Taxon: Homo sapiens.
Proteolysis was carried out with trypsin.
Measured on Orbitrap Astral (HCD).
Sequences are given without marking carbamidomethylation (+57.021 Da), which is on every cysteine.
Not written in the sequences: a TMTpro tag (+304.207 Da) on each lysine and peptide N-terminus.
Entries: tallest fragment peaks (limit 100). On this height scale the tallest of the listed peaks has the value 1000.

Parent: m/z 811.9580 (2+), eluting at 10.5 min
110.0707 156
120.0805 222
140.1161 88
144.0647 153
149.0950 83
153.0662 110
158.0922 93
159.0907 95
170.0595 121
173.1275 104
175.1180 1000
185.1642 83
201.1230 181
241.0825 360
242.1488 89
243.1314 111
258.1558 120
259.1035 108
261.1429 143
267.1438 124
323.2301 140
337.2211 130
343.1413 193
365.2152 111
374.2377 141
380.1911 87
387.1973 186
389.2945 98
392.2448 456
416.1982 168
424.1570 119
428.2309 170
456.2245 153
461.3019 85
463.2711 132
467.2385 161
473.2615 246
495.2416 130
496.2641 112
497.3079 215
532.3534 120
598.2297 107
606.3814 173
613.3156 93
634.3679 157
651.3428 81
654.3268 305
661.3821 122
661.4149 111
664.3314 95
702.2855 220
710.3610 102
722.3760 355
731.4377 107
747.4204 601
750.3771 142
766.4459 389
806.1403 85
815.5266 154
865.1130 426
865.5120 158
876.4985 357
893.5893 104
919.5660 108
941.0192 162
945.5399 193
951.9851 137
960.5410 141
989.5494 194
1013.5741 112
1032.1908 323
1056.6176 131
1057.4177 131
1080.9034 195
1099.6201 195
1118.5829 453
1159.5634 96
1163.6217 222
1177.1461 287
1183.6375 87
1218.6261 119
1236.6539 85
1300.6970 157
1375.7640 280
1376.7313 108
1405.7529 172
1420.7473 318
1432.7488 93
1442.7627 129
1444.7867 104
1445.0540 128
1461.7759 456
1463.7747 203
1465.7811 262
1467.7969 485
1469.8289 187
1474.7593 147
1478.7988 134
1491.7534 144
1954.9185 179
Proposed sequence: SIELECLSIVR
Chance of being right: 99%
Formula: C64[13C]7H124N16[15N]2O22S; Theoretical neutral mass: 1621.9034 Da; Precursor error: -1.2 ppm; Intensity explained: 20%; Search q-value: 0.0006; Observed mass: 1621.901 Da
Ions assigned: [(175.12, "y1"), (747.42, "y6"), (989.55, "y8"), (1118.58, "y9"), (392.24, "b1"), (634.37, "b3"), (876.50, "b5"), (1236.65, "b8"), (158.09, "y1-NH3"), (1218.63, "b8-H2O"), (606.38, "a3")]